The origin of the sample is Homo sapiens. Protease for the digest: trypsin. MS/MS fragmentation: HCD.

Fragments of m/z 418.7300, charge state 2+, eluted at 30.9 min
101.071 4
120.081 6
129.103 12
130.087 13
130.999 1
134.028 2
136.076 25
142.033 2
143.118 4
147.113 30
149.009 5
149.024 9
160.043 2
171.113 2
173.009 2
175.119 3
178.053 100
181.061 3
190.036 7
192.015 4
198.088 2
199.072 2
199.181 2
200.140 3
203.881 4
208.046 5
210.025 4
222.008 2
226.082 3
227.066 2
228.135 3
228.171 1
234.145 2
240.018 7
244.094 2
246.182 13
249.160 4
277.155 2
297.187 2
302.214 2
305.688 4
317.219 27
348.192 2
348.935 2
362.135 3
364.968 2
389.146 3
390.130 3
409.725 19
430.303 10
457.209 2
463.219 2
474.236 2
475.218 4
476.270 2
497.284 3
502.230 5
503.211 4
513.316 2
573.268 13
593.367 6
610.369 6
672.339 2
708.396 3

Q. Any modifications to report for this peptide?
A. Negative.

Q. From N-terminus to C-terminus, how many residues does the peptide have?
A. The peptide has 7 residues.

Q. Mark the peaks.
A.
a1: 101.071
y1-H2O: 129.103
y1-NH3: 130.087
Y immonium: 136.076
internal AV-CO: 143.118
y1: 147.113
internal AV: 171.113
b2-H2O: 226.082
b2-NH3: 227.066
y2-H2O: 228.171
b2: 244.094
y2: 246.182
internal YI-CO: 249.160
internal YI: 277.155
y5 2+: 297.187
y3: 317.219
internal YIA: 348.192
b3-H2O: 389.146
b3-NH3: 390.130
p-H2O 2+: 409.725
y4: 430.303
internal DYIA: 463.219
b4-H2O: 502.230
b4-NH3: 503.211
b5-H2O: 573.268
y5: 593.367
b6-H2O: 672.339
y6: 708.396

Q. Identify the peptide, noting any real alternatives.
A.
1) QDYIAVK [almost certain, 99%]

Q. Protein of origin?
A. Small ribosomal subunit protein uS7 (RPS5, P46782), residues 36 to 42.

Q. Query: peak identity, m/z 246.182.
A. The peak at m/z 246.182 is assigned to y2, which represents the last 2 residues (VK), charge 1+.

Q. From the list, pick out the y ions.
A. y1, y2, y3, y4, y5 and y6.

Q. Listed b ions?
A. b2.